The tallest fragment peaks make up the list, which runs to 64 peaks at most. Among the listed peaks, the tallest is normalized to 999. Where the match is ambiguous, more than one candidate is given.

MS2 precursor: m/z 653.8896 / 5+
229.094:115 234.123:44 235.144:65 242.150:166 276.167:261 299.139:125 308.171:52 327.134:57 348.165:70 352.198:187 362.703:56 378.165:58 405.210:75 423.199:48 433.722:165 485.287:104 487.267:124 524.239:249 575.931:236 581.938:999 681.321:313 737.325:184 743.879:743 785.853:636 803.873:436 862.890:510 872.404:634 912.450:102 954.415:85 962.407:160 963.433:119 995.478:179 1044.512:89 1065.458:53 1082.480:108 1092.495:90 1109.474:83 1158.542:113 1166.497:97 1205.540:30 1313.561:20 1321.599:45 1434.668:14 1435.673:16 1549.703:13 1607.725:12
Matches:
#1 GGNFGFGDSRGGGGNFGPGPGSNFRGGSDGYGSGR (60%)
Labelled peaks:
b_3: 229.094
y_16^3+: 524.239
y_15^2+: 737.325
y_16^2+: 785.853
y_18^2+: 862.890
b_12: 1109.474
b_13: 1166.497
y_26-NH3^2+: 1205.540

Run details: Derived from Mus musculus. The digestion used trypsin. Setup: Q Exactive HF-X, HCD.